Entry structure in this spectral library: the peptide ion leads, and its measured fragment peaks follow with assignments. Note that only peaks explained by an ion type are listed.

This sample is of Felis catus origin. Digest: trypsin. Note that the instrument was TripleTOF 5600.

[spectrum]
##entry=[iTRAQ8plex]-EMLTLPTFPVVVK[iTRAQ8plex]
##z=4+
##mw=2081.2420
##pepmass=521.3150
* 892.518 (13) b5
* 874.504 (12) b5-H2O
* 845.564 (10) y5
* 779.438 (21) b4
* 761.419 (50) b4-H2O
* 678.367 (22) b3
* 649.446 (16) y3
* 565.294 (65) b2
* 550.395 (21) y2
* 537.306 (11) a2
* 451.315 (92) y1
* 434.251 (100) b1
* 346.179 (7) int. MLT
* 328.167 (26) int. MLT-H2O
* 305.213 (11) intact tag
* 296.193 (10) int. PVV
* 245.132 (6) int. ML
* 199.108 (14) int. PT
* 197.128 (30) int. PV
* 181.096 (40) int. PT-H2O
* 169.134 (27) int. PV-CO
* 104.054 (6) imm. M
Chance of being right: 99%

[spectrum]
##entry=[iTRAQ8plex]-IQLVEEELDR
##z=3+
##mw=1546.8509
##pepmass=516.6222
* 1002.521 (6) y8
* 889.436 (11) y7
* 790.366 (44) y6
* 772.339 (13) y6-H2O
* 661.317 (24) y5
* 659.440 (24) b3
* 643.317 (5) y5-H2O
* 631.432 (6) a3
* 546.353 (100) b2
* 532.272 (20) y4
* 518.357 (11) a2
* 418.295 (70) b1
* 403.230 (15) y3
* 390.302 (10) a1
* 388.138 (5) int. EEE
* 386.206 (6) y3-NH3
* 370.124 (6) int. EEE-H2O
* 290.145 (9) y2
* 273.119 (10) y2-NH3
* 259.094 (8) int. EE
* 241.083 (11) int. EE-H2O
* 175.119 (42) y1
* 158.096 (7) y1-NH3
* 101.072 (5) imm. Q
Chance of being right: 99%

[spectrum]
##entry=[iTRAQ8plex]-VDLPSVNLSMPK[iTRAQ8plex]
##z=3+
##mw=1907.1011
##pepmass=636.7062
* 1029.593 (7) b7
* 915.549 (6) b6
* 816.468 (7) b5
* 798.474 (12) b5-H2O
* 766.445 (7) y4
* 632.387 (46) b3
* 604.401 (5) a3
* 548.369 (100) y2
* 519.307 (62) b2
* 451.317 (40) y1
* 404.279 (19) b1
* 398.202 (7) int. PSVN
* 229.118 (4) int. DL
* 201.123 (4) int. LS
* 183.112 (4) int. LS-H2O
Chance of being right: 99%